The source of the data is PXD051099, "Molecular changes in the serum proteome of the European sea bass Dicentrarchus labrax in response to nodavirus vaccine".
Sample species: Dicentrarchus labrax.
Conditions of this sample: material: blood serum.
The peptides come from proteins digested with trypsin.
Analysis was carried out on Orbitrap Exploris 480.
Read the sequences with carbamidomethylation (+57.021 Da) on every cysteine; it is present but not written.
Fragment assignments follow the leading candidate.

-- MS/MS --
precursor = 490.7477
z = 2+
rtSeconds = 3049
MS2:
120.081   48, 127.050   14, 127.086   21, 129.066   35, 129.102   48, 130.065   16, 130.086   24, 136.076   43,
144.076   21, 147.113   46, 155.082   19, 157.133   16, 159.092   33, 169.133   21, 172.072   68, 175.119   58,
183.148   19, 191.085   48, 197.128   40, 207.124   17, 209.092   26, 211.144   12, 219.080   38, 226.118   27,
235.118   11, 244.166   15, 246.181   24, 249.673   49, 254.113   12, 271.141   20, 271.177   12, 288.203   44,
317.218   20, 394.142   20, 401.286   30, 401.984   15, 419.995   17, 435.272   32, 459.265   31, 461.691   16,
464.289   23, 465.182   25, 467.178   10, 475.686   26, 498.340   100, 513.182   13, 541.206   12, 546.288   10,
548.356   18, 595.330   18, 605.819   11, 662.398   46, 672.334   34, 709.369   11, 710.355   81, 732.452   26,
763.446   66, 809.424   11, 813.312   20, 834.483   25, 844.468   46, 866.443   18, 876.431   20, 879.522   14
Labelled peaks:
y1	147.113
y2	246.181
y3	317.218
y4	464.289
y5	595.330
y6	710.355
y7	809.424
y8	866.443
b2	172.072
b3	271.141
y1-H2O	129.102
y1-NH3	130.086
b3-NH3	254.113
a2	144.076
int N(deam)MF	394.142
int N(deam)MFA	465.182
Imm-F	120.081
ID: NGVN(deam)MFAVK, 99%
Molecular formula: C43H69N11O13S
Calculated monoisotopic mass: 979.4797 Da
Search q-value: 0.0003
Protein: C1q domain-containing protein (LOC127368403, A0A8C4E9R9)
Location: 124-132
Protein's organism: Dicentrarchus labrax